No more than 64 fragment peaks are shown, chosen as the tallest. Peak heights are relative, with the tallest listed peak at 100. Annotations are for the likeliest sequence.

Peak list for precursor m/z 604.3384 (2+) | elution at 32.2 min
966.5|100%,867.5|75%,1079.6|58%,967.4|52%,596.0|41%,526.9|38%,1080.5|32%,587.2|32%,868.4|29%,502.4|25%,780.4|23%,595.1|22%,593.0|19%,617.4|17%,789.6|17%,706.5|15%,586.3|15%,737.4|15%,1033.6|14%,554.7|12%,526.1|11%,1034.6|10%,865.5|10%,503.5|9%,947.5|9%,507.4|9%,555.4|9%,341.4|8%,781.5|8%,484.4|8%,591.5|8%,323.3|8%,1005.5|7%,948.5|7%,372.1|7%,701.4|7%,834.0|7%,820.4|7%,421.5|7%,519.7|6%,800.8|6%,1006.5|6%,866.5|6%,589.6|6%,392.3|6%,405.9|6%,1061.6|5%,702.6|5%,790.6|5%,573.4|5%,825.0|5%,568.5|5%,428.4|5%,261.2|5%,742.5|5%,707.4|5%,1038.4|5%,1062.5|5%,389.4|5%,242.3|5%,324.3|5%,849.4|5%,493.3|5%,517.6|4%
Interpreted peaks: 242.3: b2; 323.3: b3-H2O; 341.4: b3; 389.4: y3; 428.4: b4; 502.4: y4; 503.5: y4 13C; 573.4: b5-H2O; 591.5: b5; 595.1: precursor-H2O^2; 617.4: y5; 706.5: b6; 707.4: b6 13C; 780.4: y6; 781.5: y6 13C; 849.4: y7-H2O; 867.5: y7; 868.4: y7 13C; 966.5: y8; 967.4: y8 13C; 1033.6: b9; 1034.6: b9 13C; 1061.6: y9-H2O; 1079.6: y9; 1080.5: y9 13C
Call: KLVSYDIVDR (almost certain)
Chemical formula: C54H90N14O17 | Calculated monoisotopic mass: 1206.6608 Da | Precursor error: +1.2 ppm | Share of listed intensity explained: 59% | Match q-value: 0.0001 | Order not fixed by the main ion series: V8-D9

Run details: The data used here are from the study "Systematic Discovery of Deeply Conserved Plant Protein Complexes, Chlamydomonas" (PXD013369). The specimen is from Chlamydomonas reinhardtii. Conditions of this sample: run type: fraction series; material: whole cells; fraction: 50. Protease for the digest: trypsin. Precursors were fragmented using CID. The fragment scans are low resolution (about ±0.5 m/z).